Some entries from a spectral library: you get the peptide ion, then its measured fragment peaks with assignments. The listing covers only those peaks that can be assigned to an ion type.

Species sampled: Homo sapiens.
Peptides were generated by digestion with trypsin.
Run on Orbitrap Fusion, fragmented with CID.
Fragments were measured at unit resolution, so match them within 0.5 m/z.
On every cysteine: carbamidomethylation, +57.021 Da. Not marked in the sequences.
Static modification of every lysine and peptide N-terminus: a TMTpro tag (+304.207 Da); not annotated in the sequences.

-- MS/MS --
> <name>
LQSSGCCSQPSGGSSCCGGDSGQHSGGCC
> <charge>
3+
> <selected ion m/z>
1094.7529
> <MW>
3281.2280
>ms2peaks
(546.34, 2) "b2"
(749.90, 4) "y14++"
(793.50, 5) "y15++"
(836.99, 3) "y16++"
(862.29, 3) "y8"
(865.46, 5) "y17++"
(893.79, 9) "y18++"
(937.53, 3) "b6"
(949.37, 5) "y9"
(977.07, 14) "y20-H2O++"
(986.07, 100) "y20++"
(1050.17, 8) "y21++"
(1053.04, 3) "b17++"
(1173.64, 2) "y23++"
(1178.41, 4) "y12"
(1184.58, 4) "b8"
(1312.62, 48) "b9"
(1313.63, 24) "b9 isotope"
(1369.25, 3) "y27++"
(1444.22, 3) "b26++"
(1496.70, 6) "b11"
(1497.70, 3) "b11 isotope"
(1552.80, 4) "b28++"
Match probability: 0.99

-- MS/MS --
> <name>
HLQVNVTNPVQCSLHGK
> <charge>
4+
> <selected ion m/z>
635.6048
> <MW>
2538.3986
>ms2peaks
(342.28, 44) "b3++"
(391.94, 26) "b4++"
(442.29, 19) "b1"
(448.97, 52) "b5++"
(451.36, 10) "y1"
(498.28, 50) "b6++"
(548.71, 12) "y12+++ or b7++"
(555.28, 17) "b2"
(605.78, 23) "b8++"
(617.15, 11) "y8++"
(619.95, 13) "y14+++"
(665.55, 95) "y9++"
(722.58, 45) "y10++"
(773.14, 100) "y11++"
(822.64, 24) "y12++"
(879.66, 43) "y13++"
(929.23, 21) "y14++"
(1115.67, 17) "y7-H2O"
(1116.66, 13) "y7-H2O isotope"
Match probability: 0.99

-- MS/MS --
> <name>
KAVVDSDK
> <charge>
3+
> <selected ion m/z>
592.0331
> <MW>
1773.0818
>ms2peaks
(369.34, 7) "b1++"
(405.00, 17) "b2++"
(451.31, 23) "y1"
(454.46, 41) "b3++"
(503.99, 31) "b4++"
(561.46, 100) "b5++"
(566.46, 6) "y2"
(586.04, 16) "precursor-H2O+++"
(653.40, 43) "y3"
(654.30, 8) "y3 isotope"
(662.55, 29) "b7++"
(768.48, 10) "y4"
(769.56, 6) "y4 isotope"
(867.50, 16) "y5"
(868.48, 8) "y5 isotope"
Match probability: 0.99